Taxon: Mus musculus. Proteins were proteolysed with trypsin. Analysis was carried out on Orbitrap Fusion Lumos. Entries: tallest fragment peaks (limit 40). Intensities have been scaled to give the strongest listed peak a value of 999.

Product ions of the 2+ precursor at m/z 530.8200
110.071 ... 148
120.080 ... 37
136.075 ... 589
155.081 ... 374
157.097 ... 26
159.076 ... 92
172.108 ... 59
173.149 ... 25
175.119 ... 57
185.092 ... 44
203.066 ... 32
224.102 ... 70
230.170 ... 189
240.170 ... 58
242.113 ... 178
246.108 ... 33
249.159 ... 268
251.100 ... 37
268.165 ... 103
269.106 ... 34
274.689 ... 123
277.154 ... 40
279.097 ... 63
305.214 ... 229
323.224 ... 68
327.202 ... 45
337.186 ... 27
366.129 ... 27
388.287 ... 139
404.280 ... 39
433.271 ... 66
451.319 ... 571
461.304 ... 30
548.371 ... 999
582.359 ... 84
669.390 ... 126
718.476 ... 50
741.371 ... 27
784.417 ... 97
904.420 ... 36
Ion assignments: 451.319 [y(1)], 548.371 [y(2)], 718.476 [y(4)], 159.076 [b(2)], 246.108 [b(3)], 224.102 [int. SPG-H2O], 242.113 [int. SPG], 268.165 [int. PGL], 305.214 [tag ion]
Best candidate: SASPGLPK(+304.21) 98%
Bond coverage: 5 of 7; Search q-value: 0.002; Neutral mass: 1059.625 Da; Order not fixed by the main ion series: S1-A2, G5-L6